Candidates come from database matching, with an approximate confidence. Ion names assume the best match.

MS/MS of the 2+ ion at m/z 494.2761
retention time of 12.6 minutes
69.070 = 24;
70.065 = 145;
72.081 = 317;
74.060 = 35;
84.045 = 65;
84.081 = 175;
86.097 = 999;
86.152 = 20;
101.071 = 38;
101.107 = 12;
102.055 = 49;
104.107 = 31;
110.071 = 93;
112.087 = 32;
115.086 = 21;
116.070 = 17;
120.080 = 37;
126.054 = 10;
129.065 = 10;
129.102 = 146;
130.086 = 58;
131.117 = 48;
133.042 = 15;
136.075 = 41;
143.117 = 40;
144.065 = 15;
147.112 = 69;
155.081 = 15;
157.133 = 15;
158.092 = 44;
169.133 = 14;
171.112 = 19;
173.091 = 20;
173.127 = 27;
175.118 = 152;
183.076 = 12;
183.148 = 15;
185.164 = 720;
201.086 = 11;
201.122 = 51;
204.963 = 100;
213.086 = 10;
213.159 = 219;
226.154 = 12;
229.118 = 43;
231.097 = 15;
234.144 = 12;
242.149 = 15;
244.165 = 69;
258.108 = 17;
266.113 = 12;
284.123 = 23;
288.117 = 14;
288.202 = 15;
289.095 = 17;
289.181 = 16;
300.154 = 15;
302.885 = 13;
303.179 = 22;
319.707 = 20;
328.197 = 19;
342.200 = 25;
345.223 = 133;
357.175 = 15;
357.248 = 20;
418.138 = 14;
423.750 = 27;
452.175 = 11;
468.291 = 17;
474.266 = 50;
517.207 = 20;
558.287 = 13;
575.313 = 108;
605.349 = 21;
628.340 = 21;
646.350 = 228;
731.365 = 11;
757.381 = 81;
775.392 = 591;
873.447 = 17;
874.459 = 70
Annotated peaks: 175.118 y1, 288.202 y2, 345.223 y3, 474.266 y4, 575.313 y5, 646.350 y6, 775.392 y7, 874.459 y8, 213.159 b2, 342.200 b3, 158.092 y1-NH3, 328.197 y3-NH3, 558.287 y5-NH3, 628.340 y6-H2O, 757.381 y7-H2O, 185.164 a2, 143.117 internal GL-CO, 155.081 internal AT-H2O, 171.112 internal GL, 173.091 internal AT, 183.076 internal EA-H2O, 201.086 internal EA, 201.122 internal VE-CO, 213.086 internal TE-H2O, 229.118 internal VE, 231.097 internal TE, 288.117 internal TEG, 300.154 internal VEA, 72.081 Imm-V, 74.060 Imm-T, 84.045 Imm-E-H2O, 86.097 Imm-L/I, 102.055 Imm-E, 112.087 Imm-R-NH3
Peptide call: LVEATEGLR 0.99
Mods: none | Chemical formula: C42H74N12O15 | Mass error: -2.0 ppm | Bonds covered: 8 of 8 | Residues the ladder does not order: none

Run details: Taxonomy: Mus musculus. The sample: genotype: wild type; treatment: anti-MCCA antibody pull-down. The sample was digested using trypsin. The spectra come from Q Exactive, and fragmentation was by HCD.